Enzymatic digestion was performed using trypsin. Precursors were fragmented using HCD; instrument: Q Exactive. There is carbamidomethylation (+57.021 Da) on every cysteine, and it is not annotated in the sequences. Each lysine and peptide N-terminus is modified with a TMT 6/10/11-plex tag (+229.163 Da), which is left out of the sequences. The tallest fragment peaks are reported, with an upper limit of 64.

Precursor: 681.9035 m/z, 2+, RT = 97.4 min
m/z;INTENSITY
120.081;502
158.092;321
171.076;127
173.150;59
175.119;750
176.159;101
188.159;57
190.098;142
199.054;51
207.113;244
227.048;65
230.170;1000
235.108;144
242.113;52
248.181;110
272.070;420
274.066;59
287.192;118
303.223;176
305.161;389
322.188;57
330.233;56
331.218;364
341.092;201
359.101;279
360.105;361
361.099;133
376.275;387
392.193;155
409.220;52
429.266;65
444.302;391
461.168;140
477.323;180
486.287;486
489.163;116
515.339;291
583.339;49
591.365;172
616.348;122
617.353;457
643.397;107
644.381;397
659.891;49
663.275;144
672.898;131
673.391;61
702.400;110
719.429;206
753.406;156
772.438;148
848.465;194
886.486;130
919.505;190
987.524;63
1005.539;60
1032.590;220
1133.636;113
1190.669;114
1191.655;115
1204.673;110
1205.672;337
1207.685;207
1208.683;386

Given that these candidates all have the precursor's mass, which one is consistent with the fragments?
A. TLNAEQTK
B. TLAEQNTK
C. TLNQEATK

B - TLAEQNTK. Compare the matched b and y ions: 8 for A, 14 for B and 8 for C.

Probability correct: 99%
Marked peaks:
mz,ion
230.170,intact tag
644.381,b4
444.302,b2
376.275,y1
331.218,b1
515.339,b3
1032.590,y7
719.429,y4
848.465,y5
919.505,y6
477.323,y2
303.223,a1
591.365,y3
772.438,b5
672.898,precursor-H2O++
886.486,b6
702.400,y4-NH3
987.524,b7
673.391,precursor-NH3++